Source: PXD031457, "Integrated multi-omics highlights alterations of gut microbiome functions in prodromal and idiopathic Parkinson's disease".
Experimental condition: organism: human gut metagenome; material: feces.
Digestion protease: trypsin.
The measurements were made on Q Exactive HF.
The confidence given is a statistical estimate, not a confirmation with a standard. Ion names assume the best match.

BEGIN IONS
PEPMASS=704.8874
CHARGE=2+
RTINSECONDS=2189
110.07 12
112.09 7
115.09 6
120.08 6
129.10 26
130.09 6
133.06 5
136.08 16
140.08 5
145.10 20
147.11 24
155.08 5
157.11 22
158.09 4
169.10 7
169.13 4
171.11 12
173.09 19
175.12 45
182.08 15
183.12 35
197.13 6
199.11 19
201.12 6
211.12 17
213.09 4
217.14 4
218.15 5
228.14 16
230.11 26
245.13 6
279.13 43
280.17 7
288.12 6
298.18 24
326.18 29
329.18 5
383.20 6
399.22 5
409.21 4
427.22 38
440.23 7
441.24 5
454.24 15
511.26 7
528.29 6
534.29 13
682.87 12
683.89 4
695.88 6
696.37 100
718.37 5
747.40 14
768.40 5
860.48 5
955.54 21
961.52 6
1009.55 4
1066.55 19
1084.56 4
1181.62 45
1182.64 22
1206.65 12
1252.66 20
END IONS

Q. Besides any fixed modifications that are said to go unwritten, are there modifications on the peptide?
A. No, none.

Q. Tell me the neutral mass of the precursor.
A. M = (m/z − 1.00728) × 2 = 1407.760 Da.

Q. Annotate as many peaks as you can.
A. y1+ 175.12; y6+ 528.29; y11+ 955.54; y12+ 1084.56; y13+ 1181.62; y14+ 1252.66; b2+ 228.14; b4+ 454.24; b5+ 511.26; b8+ 768.40; b9++ 441.24; b11+ 1009.55; b12+ 1066.55; y1-H2O+ 157.11; y1-NH3+ 158.09; y3-NH3+ 326.18; y4-NH3+ 383.20; y5-NH3+ 440.23; y12-NH3++ 534.29; b2-NH3+ 211.12; p-H2O++ 695.88; p-NH3++ 696.37; int(GP) 155.08; int(AP) 169.10; int(EGT) 288.12; imm(R-NH3) 112.09

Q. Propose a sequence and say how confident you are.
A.
1. RAPEGTGVIAGGPAR 99%

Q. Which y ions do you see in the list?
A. y1, y6, y11, y12, y13 and y14.

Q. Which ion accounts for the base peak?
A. The identity of the m/z 696.37 peak is p-NH3++: the whole peptide after loss of ammonia.

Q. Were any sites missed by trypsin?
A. Count: 1. Location: after R1.